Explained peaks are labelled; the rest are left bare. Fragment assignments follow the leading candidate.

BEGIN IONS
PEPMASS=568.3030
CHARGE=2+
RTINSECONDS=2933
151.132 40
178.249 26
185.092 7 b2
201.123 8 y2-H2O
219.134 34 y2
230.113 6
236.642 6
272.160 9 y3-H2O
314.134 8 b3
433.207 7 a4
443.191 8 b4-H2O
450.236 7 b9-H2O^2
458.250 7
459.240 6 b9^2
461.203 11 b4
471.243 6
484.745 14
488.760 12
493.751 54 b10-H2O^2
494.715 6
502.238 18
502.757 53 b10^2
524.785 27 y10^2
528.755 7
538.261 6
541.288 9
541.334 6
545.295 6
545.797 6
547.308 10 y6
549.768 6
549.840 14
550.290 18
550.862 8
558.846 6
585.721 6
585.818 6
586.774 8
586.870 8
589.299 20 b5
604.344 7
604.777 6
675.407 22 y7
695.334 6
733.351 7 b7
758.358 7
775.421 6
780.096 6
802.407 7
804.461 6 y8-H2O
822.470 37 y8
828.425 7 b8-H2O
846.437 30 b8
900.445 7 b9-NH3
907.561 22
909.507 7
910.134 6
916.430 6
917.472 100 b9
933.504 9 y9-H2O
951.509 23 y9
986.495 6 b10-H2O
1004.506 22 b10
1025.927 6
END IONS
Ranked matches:
* SPEFKGSLASL: very strong, 99%
Mods: none
Elemental formula: C51H82N12O17
Calculated monoisotopic mass: 1134.5921 Da
Error: -0.6 ppm
Share of listed intensity explained: 61%
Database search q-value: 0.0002
Precursor neutral mass: 1134.591 Da
Order not fixed by the main ion series: G6-S7

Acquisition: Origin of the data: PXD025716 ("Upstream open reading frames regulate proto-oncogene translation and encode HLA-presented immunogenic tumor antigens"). The sample derives from Homo sapiens. The sample: material: CD34-enriched hematopoietic progenitor cells from mobilized blood; clinical group: benign (no hematological malignancy); extract: HLA class I peptides (W6/32 immunoaffinity); method: nano-LC-MS/MS, Orbitrap Fusion Lumos, CID, positive. Enzyme: none (no digestion step). The peptide ions were fragmented by CID.